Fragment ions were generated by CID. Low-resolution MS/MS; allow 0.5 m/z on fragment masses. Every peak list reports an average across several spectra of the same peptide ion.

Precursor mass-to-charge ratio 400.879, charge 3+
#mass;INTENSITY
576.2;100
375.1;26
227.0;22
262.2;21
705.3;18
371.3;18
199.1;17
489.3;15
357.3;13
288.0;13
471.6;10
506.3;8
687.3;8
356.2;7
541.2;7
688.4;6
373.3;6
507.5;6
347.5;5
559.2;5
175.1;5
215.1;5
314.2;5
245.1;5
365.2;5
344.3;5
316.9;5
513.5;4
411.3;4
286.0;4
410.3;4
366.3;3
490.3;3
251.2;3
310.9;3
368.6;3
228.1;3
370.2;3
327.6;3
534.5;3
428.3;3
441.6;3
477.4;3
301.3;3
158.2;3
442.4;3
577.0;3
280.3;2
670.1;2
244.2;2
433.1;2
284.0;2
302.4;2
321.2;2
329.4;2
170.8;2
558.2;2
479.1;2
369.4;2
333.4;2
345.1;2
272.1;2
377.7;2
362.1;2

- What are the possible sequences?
  IEGVPESNISR, 0.98

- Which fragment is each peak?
  y5 at 576.2; y3 at 375.1; y2 at 262.2; y6 at 705.3; a4 at 371.3; y4 at 489.3; y1 at 175.1; y4 13C at 490.3